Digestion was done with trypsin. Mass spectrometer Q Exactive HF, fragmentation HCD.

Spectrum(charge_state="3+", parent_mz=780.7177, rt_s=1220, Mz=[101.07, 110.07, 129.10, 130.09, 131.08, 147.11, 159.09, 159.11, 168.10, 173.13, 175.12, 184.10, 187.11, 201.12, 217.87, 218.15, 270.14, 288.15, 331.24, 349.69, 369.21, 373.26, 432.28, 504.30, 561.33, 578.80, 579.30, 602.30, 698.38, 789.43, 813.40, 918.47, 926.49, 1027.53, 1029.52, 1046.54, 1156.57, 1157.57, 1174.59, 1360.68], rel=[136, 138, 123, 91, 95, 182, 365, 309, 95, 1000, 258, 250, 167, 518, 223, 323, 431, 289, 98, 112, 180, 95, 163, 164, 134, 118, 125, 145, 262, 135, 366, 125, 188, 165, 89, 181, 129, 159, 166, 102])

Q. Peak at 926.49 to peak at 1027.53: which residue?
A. The separation is 101.04, consistent with threonine (T) at residue mass 101.05.

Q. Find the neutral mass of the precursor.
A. 2339.131 Da, where the mass equals 3 times (m/z − 1.00728).

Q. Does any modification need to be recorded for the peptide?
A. Affirmative: succinylation on K8.

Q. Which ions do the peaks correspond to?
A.
  101.07 imm Q
  110.07 imm H
  131.08 a2+
  159.09 imm W
  175.12 y1+
  349.69 y6++
  373.26 y3+
  504.30 y4+
  578.80 y10++
  579.30 y10++ 13C
  602.30 b5+
  698.38 y6+
  813.40 y7+
  926.49 y8+
  1027.53 y9+
  1156.57 y10+
  1157.57 y10+ 13C

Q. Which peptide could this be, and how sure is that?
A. ASWTRPEK[+100.0160]QETLDGHMVVR
Match confidence: near certain

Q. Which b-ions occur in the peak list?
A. b5.